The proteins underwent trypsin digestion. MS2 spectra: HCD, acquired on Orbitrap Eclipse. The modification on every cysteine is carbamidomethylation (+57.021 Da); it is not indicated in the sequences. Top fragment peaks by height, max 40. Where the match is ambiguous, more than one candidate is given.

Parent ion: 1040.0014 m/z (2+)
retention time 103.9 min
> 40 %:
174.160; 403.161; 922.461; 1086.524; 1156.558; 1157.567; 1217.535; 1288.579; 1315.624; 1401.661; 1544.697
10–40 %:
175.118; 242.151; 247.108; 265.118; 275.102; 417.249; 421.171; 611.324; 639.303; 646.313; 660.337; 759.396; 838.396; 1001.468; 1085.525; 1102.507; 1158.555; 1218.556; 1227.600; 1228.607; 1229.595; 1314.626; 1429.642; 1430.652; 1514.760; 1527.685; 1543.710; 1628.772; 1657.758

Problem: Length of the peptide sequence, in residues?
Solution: Number of residues: 18.

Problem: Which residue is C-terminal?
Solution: R, that is, arginine.

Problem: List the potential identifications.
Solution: TVSYNLLADTYAQTEFSR
Certainty: 0.99
Other possibilities: n/a

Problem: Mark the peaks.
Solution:
mz,ion
175.118,y1+
639.303,y5+
838.396,y7+
1001.468,y8+
1102.507,y9+
1217.535,y10+
1288.579,y11+
1401.661,y12+
1514.760,y13+
1628.772,y14+
660.337,b6-H2O+

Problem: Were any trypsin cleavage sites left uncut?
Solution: No missed sites.

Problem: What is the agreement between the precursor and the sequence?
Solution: Calculated m/z: 1040.0051; error: -3.6 ppm.

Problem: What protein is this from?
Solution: 2',5'-phosphodiesterase 12 (Pde12, A0A8C2MTM5), residues 296 to 313 (shared; other genes: 2).